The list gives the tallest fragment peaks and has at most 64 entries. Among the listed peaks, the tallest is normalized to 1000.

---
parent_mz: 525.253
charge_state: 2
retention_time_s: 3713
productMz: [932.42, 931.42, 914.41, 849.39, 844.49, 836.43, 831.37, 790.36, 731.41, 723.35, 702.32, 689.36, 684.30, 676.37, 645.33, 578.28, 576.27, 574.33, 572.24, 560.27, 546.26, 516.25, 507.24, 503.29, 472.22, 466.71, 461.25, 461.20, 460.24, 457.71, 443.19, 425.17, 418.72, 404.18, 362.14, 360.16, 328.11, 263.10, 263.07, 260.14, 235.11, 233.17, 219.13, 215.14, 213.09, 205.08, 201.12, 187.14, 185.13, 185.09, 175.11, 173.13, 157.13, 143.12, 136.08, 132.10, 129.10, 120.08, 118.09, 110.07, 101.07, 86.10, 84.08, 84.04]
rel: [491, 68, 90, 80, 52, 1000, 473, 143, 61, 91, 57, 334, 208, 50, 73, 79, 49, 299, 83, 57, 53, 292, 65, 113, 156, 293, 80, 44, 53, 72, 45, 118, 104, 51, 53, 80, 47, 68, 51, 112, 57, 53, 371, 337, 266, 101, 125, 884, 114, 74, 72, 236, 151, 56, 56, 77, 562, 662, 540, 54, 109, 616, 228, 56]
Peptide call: KMPDPDFTV, probability 99%
PTMs: none
Molecular formula: C47H72N10O15S
Calculated monoisotopic mass: 1048.4899 Da
Explained intensity: 41%
Bonds covered: 5 of 8
Measured neutral mass: 1048.491 Da
Residues the ladder does not order: K1-M2, P3-D4, P5-D6
Marked peaks: 120.08 -> imm. F | 118.09 -> y1 | 932.42 -> b8 | 831.37 -> b7 | 219.13 -> y2 | 466.71 -> b8^2 | 516.25 -> parent-H2O^2 | 84.08 -> imm. K-NH3 | 684.30 -> b6 | 472.22 -> b4 | 790.36 -> y7 | 201.12 -> y2-H2O | 425.17 -> int PDPD | 260.14 -> b2 | 914.41 -> b8-H2O | 572.24 -> int PDPDF | 360.16 -> int PDF | 578.28 -> y5 | 457.71 -> b8-H2O^2 | 560.27 -> y5-H2O | 328.11 -> int DPD | 461.20 -> int PDFT
Another precursor seems to contribute: ALVDM(ox)VNDGV (2+), giving 175.11 -> y2 | 185.13 -> b2 | 404.18 -> y4 | 546.26 -> b5 | 645.33 -> b6 | 931.42 -> b9

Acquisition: Sampled organism(s): Homo sapiens. Experimental condition: run type: fraction series; strain: SK-N-MC expressing HLA-A*02:01; material: cells; health: Ewing sarcoma; treatment: interferon gamma; dose: 100 IU/mL; time: 24 h; extract: HLA class I peptides (bb7.2 immunoprecipitation); fraction: 10. Undigested sample; no protease applied. Instrument: Orbitrap Fusion (fragmentation by HCD).